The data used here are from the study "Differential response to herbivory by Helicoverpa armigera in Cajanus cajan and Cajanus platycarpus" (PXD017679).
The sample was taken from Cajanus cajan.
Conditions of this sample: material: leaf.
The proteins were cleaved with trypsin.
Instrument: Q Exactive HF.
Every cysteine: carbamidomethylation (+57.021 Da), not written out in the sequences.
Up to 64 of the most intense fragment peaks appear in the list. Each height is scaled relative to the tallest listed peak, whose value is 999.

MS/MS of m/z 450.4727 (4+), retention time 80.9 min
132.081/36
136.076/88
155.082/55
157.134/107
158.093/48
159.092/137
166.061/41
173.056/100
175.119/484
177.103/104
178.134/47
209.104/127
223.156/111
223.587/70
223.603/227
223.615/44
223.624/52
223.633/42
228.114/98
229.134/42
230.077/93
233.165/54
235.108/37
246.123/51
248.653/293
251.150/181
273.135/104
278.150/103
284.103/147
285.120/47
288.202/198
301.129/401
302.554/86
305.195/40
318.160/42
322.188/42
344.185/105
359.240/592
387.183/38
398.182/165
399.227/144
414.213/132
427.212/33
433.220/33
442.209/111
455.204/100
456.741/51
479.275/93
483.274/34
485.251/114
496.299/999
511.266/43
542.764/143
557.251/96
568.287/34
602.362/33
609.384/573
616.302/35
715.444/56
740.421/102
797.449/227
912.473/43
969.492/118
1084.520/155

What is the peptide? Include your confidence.
GPYHLFDGDGMLHALR
Chance of being right: 0.99

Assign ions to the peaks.
y(1) +R 175.119; y(2) +L 288.202; y(3) +A 359.240; y(4) +H 496.299; y(4)++ 248.653; y(5) +L 609.384; y(5)++ 305.195; y(6) +M 740.421; y(7) +G 797.449; y(7)++ 399.227; y(8) +D 912.473; y(8)++ 456.741; y(9) +G 969.492; y(9)++ 485.251; y(10) +D 1084.520; y(10)++ 542.764; y(11)++ +F 616.302; b(2) +GP 155.082; b(4) +YH 455.204; b(5) +L 568.287; y(1)-NH3 158.093; y(4)-NH3 479.275; a(4) 427.212; DG internal 173.056; HA internal 209.104; HL-CO internal 223.156; GDG internal 230.077; HL internal 251.150; YH-CO internal 273.135; YH internal 301.129; LHA internal 322.188; PYH internal 398.182; YHL internal 414.213; PYHL internal 511.266; imm Y 136.076

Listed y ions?
y1, y2, y3, y4, y5, y6, y7, y8, y9, y10 and y11.

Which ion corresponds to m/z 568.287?
m/z 568.287 represents b(5), namely the first 5 residues (GPYHL), charge 1+.

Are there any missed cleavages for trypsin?
There are none.

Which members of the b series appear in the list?
b2, b4 and b5.